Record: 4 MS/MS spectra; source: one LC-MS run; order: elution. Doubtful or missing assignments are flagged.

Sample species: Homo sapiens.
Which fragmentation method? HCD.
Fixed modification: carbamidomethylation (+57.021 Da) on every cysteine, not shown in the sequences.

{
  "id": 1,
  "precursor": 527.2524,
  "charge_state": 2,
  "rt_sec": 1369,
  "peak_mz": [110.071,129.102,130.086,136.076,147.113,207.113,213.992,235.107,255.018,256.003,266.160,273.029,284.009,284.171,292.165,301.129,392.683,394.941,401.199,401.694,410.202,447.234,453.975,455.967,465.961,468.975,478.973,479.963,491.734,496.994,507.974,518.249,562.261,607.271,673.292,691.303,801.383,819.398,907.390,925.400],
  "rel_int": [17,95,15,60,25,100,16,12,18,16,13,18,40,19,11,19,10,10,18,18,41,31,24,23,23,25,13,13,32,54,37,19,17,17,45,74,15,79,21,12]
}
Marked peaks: 147.113 y1 | 284.171 y2 | 447.234 y3 | 562.261 y4 | 691.303 y5 | 819.398 y6 | 410.202 y6++ | 491.734 y7++ | 235.107 b2 | 607.271 b5 | 907.390 b7 | 129.102 y1-H2O | 130.086 y1-NH3 | 266.160 y2-H2O | 673.292 y5-H2O | 801.383 y6-H2O | 401.199 y6-H2O++ | 401.694 y6-NH3++ | 207.113 a2 | 518.249 precursor-H2O++ | 292.165 int(YK) | 301.129 int(YH) | 110.071 Imm-H | 136.076 Imm-Y
Proposed peptide: AYKEDYHK
Confidence: 99%
Other candidates: -

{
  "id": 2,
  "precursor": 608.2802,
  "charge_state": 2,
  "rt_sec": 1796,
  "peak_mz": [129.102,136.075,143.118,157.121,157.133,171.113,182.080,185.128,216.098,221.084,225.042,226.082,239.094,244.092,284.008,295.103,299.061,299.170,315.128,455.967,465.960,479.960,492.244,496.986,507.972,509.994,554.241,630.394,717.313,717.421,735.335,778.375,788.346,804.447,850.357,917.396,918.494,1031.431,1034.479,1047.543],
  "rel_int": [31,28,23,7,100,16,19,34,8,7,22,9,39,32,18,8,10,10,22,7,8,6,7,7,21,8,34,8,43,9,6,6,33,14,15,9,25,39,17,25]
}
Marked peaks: 182.080 y1 | 554.241 y4 | 717.313 y5 | 788.346 y6 | 917.396 y7 | 1031.431 y8 | 185.128 b2 | 299.170 b3 | 1034.479 b9 | 157.133 a2 | 216.098 int(NE-CO) | 226.082 int(NE-H2O) | 244.092 int(NE) | 315.128 int(NEA) | 492.244 int(EAYK) | 136.075 Imm-Y
Proposed peptide: AINEAYKEDY
Confidence: 99%
Other candidates: -

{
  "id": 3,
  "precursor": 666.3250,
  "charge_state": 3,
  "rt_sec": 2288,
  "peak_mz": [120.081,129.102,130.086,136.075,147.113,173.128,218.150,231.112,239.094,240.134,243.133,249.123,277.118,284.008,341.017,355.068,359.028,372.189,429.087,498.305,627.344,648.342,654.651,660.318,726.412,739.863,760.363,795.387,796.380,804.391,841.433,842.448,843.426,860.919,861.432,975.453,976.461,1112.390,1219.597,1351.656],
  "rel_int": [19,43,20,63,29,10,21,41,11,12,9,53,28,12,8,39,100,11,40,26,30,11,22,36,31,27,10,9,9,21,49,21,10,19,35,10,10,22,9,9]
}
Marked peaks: 147.113 y1 | 498.305 y4 | 627.344 y5 | 726.412 y6 | 841.433 y7 | 1219.597 y10 | 739.863 y12++ | 129.102 y1-H2O | 130.086 y1-NH3 | 760.363 b6-H2O | 861.432 b7-H2O | 975.453 b8-H2O | 976.461 b8-NH3 | 660.318 precursor-H2O+++ | 249.123 int(EF-CO) | 277.118 int(EF) | 120.081 Imm-F | 136.075 Imm-Y
Proposed peptide: Q(deam)EFIKMTNYDVEHTIK
Confidence: 80%
Other candidates: -

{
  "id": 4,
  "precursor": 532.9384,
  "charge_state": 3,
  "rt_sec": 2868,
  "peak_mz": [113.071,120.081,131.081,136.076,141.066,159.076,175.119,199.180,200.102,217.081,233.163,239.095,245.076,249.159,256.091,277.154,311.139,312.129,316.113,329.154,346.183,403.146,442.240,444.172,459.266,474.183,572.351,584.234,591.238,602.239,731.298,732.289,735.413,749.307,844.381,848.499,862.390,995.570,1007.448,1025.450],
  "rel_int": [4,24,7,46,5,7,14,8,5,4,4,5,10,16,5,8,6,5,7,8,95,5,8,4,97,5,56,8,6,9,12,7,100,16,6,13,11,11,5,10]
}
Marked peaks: 175.119 y1 | 346.183 y3 | 459.266 y4 | 572.351 y5 | 735.413 y6 | 848.499 y7 | 995.570 y8 | 159.076 b2 | 403.146 b4 | 474.183 b5 | 602.239 b6 | 749.307 b7 | 862.390 b8 | 1025.450 b9 | 329.154 y3-NH3 | 442.240 y4-NH3 | 141.066 b2-H2O | 256.091 b3-H2O | 584.234 b6-H2O | 731.298 b7-H2O | 732.289 b7-NH3 | 844.381 b8-H2O | 1007.448 b9-H2O | 131.081 a2 | 200.102 int(AQ) | 217.081 int(TD) | 245.076 int(DE) | 249.159 int(IY-CO) | 277.154 int(IY) | 316.113 int(DEA) | 444.172 int(DEAQ) | 120.081 Imm-F | 136.076 Imm-Y
Proposed peptide: GTDEAQFIYILGNR
Confidence: 99%
Other candidates: -